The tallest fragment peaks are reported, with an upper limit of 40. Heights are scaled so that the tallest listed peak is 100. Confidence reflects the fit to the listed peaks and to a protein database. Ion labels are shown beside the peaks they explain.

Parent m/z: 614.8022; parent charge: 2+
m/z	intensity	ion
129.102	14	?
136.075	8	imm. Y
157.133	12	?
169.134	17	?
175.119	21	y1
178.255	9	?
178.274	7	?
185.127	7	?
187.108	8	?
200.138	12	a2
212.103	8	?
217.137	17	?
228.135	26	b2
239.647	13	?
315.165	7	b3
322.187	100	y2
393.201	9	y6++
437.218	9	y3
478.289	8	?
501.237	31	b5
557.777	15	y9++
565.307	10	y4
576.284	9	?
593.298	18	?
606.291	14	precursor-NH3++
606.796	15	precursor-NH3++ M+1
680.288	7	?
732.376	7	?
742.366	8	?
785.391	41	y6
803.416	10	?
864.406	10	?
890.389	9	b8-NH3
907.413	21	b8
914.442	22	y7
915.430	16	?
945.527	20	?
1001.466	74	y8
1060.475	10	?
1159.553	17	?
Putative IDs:
- (carb)-AISEGYKDFR [0.90]
Chemical formula: C54H81N15O18; Calculated mass: 1227.5884 Da; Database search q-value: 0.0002; Precursor neutral mass: 1227.590 Da; Residues the ladder does not order: none

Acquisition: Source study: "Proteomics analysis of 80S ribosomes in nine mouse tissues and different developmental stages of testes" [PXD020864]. The sample material stems from Mus musculus. Sample conditions: material: kidney; time: adult; extract: 80S ribosome (monosome) proteins. Proteolysis was carried out with trypsin. Data were collected with HCD fragmentation on Orbitrap Fusion Lumos.